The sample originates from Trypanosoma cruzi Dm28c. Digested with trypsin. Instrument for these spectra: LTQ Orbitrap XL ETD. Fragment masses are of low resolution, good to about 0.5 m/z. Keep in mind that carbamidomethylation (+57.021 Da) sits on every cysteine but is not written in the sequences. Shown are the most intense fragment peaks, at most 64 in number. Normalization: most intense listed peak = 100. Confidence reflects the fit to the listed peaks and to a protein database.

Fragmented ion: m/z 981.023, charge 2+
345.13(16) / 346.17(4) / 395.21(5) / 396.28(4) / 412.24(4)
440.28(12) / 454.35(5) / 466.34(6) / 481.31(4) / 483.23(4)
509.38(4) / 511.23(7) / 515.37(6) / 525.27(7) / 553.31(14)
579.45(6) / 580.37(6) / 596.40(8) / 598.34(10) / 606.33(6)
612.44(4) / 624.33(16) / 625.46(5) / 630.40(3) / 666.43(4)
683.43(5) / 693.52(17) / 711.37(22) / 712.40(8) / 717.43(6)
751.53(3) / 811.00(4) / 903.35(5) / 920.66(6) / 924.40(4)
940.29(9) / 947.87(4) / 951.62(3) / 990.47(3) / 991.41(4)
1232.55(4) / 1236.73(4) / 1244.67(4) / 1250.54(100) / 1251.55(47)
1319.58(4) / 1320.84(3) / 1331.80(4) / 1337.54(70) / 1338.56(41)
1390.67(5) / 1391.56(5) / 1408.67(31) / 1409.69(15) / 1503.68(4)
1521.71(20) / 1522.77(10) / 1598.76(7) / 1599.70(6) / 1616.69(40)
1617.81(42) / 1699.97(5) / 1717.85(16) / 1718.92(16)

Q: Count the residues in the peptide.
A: Its length is 19 residues.

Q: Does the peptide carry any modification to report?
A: None to report.

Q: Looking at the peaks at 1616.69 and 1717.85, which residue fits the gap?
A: The difference is 101.16, which corresponds to threonine (T), residue mass 101.05.

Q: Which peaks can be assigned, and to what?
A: 345.13: y3 | 515.37: y5 | 630.40: y6 | 717.43: y7 | 903.35: y8 | 990.47: y9 | 1250.54: y11 | 1337.54: y12 | 1408.67: y13 | 1521.71: y14 | 811.00: y15++ | 440.28: b5 | 553.31: b6 | 624.33: b7 | 711.37: b8 | 1244.67: b12 | 1616.69: b16 | 1717.85: b17 | 1232.55: y11-H2O | 1319.58: y12-H2O | 1390.67: y13-H2O | 1391.56: y13-NH3 | 606.33: b7-H2O | 693.52: b8-H2O | 1598.76: b16-H2O | 412.24: a5 | 525.27: a6 | 596.40: a7 | 683.43: a8 | 625.46: b7 13C | 712.40: b8 13C | 1251.55: y11 13C | 1338.56: y12 13C | 1409.69: y13 13C | 1522.77: y14 13C | 1599.70: b16-H2O 13C | 1617.81: b16 13C | 1718.92: b17 13C

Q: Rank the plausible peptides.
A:
#1 GGILVLASPYSWSDGITPK (99%)

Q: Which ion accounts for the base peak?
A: m/z 1250.54 is due to y11, that is, the last 11 residues (PYSWSDGITPK), charge 1+.

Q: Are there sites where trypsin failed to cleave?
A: The peptide contains none.

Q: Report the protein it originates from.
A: Methyltransferase type 11 domain-containing protein (TCDM_07419, V5AUM3), residues 338 to 356.

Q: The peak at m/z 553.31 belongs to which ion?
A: That peak, m/z 553.31, is b6: the first 6 residues (GGILVL), charge 1+.